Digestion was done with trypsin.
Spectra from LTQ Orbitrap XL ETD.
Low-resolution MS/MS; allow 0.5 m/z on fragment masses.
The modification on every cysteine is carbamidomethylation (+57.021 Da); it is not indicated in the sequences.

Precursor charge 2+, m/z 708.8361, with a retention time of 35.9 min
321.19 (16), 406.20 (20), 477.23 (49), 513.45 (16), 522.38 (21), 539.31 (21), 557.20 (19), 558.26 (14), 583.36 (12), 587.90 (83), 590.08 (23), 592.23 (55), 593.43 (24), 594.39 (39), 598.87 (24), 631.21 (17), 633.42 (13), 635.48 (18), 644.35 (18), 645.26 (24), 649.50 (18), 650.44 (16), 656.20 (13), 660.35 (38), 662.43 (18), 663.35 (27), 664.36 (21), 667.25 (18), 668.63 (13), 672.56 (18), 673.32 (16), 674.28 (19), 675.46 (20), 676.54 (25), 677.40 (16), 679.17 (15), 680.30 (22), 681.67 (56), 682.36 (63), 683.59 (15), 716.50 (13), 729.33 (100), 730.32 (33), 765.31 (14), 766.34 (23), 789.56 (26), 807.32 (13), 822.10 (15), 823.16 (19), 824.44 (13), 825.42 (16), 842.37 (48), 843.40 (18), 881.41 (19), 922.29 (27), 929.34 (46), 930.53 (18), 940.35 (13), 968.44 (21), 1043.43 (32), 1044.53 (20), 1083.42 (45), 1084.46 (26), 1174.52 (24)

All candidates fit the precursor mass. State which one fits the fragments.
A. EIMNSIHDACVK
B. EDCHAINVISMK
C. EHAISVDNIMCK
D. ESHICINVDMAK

A. Series b and y, matched ions: 14 for A, 2 for B, 2 for C and 4 for D.

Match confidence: very strong, 99%
Assignments: 406.20 -> y3 +CVK, 477.23 -> y4 +A, 592.23 -> y5 +D, 729.33 -> y6 +H, 842.37 -> y7 +I, 929.34 -> y8 +S, 1043.43 -> y9 +N, 522.38 -> y9^2, 1174.52 -> y10 +M, 587.90 -> y10^2, 644.35 -> y11^2 +I, 825.42 -> b7, 940.35 -> b8 +D, 557.20 -> b5-18, 807.32 -> b7-18, 922.29 -> b8-18, 730.32 -> y6 13C, 843.40 -> y7 13C, 930.53 -> y8 13C, 1044.53 -> y9 13C